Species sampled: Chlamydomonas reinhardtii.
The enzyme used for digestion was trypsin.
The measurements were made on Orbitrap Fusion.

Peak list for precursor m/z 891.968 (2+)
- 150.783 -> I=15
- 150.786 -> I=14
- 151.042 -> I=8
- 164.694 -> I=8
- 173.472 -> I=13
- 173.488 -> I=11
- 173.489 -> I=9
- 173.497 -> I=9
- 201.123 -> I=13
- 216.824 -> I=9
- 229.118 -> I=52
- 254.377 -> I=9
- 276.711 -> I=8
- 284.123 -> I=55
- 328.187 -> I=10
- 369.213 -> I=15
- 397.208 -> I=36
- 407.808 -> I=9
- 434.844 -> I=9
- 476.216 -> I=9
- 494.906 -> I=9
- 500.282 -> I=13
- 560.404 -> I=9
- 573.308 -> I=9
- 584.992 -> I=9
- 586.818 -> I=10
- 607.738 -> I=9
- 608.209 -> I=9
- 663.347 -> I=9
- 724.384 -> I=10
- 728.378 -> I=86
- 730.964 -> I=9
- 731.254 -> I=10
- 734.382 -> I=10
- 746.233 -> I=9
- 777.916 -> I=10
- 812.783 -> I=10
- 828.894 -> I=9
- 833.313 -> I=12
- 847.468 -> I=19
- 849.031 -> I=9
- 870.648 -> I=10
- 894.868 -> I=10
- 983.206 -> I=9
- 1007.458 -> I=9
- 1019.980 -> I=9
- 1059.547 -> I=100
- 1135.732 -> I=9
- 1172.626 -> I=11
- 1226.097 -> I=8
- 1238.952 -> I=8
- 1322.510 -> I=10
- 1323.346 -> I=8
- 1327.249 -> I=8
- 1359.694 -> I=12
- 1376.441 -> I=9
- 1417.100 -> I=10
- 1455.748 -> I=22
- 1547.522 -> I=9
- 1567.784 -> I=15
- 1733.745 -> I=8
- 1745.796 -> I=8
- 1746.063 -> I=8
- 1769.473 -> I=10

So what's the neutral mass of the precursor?
Multiplying (m/z − 1.00728) by 2 gives a neutral mass of 1781.921 Da.

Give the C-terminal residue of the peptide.
That is arginine (R).

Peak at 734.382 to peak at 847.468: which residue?
They sit 113.086 apart, and that matches leucine or isoleucine (L/I) (residue mass 113.084).

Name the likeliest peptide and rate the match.
VEVPGELPDLAYPLDR (very high, 99%)

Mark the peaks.
mz,ion
201.12,a2
229.12,b2
284.12,internal-PGE
328.19,b3
397.21,internal-PGEL
500.28,y4
586.82,y10++
663.35,y5
724.38,b7
728.38,y13++
734.38,y6
777.92,y14++
847.47,y7
1059.55,y9
1172.63,y10
1455.75,y13